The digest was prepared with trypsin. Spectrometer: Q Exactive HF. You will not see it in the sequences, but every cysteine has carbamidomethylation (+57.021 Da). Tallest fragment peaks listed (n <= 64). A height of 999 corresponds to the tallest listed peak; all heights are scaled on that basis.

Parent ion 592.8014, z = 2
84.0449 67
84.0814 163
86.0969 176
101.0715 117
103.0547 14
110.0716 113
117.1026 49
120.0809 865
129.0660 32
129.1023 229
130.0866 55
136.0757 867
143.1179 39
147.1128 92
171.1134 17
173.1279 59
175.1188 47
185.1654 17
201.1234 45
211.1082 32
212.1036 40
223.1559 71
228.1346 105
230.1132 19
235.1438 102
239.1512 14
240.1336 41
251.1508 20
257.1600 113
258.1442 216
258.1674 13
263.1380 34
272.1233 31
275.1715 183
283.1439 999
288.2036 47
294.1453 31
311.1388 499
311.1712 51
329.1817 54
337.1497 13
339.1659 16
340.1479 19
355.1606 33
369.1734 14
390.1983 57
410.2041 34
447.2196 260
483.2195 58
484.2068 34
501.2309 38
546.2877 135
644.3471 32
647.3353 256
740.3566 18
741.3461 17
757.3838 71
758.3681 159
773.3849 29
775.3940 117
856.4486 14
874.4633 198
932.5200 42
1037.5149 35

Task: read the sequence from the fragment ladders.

The precursor appears at m/z 592.8014 with charge 2+; its neutral mass is 1183.588 Da.

y ions, from the C-terminus, starting at water plus a proton (19.018):
y1 147.1128: +128.0950 = K
y2 275.1715: +128.0587 = Q
y3 390.1983: +115.0268 = D
y4 447.2196: +57.0213 = G
y5 546.2877: +99.0681 = V
y6 647.3353: +101.0476 = T
y7 775.3940: +128.0587 = Q
y8 874.4633: +99.0693 = V
From the final y ion to the full peptide (MH+): 310.13 = maybe F + Y; order not shown

The b-ion series, read from the N-terminus, with a start of 1.007 (one proton):
b2 311.1388: +310.1315 = maybe F + Y; order not shown
b3 410.2041: +99.0653 = V

That gives [310.1315 Da]VQTVGDQK; these steps do not settle the rest.

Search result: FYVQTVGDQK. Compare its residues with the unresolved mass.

FY weighs 310.132, for the gap of 310.1315.
The whole peptide comes to 1183.587 Da, against 1183.588 measured.

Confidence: very strong
Fragment ions:
y1	147.11
y2	275.17
y3	390.20
y4	447.22
y5	546.29
y6	647.34
y7	775.39
y8	874.46
b2	311.14
b3	410.20
y1-H2O	129.10
y1-NH3	130.09
y2-H2O	257.16
y2-NH3	258.14
y7-H2O	757.38
y7-NH3	758.37
y8-H2O	856.45
a2	283.14
int(TV-CO)	173.13
int(TV)	201.12
int(QT-H2O)	212.10
int(VQ)	228.13
int(QT)	230.11
int(YV-CO)	235.14
int(YV)	263.14
int(VGD)	272.12
int(VQT-H2O)	311.17
int(VQT)	329.18
imm Q-NH3	84.04
imm K-NH3	84.08
imm Q	101.07
imm F	120.08
imm Y	136.08